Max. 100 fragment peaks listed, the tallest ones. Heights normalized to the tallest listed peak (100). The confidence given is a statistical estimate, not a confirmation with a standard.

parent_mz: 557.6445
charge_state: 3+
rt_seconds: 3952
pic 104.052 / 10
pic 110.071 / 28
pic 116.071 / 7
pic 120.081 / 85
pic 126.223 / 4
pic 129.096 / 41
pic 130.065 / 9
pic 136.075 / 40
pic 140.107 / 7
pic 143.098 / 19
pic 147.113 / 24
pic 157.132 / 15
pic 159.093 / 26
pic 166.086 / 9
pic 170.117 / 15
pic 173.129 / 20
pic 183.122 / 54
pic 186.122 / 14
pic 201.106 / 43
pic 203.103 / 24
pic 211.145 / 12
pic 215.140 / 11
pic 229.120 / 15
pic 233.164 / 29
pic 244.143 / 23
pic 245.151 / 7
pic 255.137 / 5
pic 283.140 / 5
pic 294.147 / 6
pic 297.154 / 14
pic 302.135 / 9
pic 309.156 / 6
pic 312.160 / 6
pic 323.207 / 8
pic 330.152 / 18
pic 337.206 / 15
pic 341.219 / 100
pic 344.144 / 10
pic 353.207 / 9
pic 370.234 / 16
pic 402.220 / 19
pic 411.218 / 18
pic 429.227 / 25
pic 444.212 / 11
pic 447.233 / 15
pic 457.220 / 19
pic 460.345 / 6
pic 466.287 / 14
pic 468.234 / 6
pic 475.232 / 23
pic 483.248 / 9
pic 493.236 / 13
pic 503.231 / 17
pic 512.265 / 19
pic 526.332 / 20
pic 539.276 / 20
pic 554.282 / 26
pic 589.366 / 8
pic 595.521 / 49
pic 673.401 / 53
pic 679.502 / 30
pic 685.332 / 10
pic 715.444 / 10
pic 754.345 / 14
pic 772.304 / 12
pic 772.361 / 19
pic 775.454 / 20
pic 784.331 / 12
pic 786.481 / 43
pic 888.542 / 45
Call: PIDLDMSILFGKPPK
Match confidence: 0.99
Calculated mass: 1669.9113 Da
Share of listed intensity explained: 32%
Annotation: y1 at 147.113, y3 at 341.219, y5 at 526.332, y6 at 673.401, y6^2 at 337.206, y7 at 786.481, b2 at 211.145, b5 at 554.282, b6 at 685.332, b7 at 772.361, y3-H2O at 323.207, b7-H2O at 754.345, int DLD at 344.144, imm(M) at 104.052, imm(F) at 120.081

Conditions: Proteolysis was carried out with trypsin.